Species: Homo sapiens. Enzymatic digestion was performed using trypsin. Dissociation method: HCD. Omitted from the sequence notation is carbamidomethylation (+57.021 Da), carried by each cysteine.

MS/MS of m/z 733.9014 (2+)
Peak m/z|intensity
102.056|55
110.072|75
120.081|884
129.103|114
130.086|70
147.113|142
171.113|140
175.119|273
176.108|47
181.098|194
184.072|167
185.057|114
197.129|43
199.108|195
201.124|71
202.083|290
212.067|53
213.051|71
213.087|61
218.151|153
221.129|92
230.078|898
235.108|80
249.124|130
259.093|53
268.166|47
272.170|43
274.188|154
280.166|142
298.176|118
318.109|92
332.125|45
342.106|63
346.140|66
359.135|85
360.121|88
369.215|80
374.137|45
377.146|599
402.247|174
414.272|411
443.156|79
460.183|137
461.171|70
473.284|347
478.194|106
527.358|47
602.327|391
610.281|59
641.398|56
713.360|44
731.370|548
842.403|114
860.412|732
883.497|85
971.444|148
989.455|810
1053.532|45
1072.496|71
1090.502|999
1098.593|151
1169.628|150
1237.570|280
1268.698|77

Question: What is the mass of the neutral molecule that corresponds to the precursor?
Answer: M = (m/z − 1.00728) × 2 = 1465.788 Da.

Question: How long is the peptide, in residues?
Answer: Residue count: 14.

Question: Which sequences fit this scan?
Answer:
#1 PTVASQNQNLPVAK - confident, 99%

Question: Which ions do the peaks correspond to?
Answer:
y4 414.272
b2 199.108
b2-H2O 181.098
y2 218.151
y10 1098.593
y11 1169.628
b3-H2O 280.166
y1 147.113
a2 171.113
b3 298.176
y1-H2O 129.103
y8 883.497
b4 369.215
y12 1268.698
y2-NH3 201.124
y1-NH3 130.086
y6 641.398
y5 527.358
b10 1053.532

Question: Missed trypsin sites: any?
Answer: Count: 0.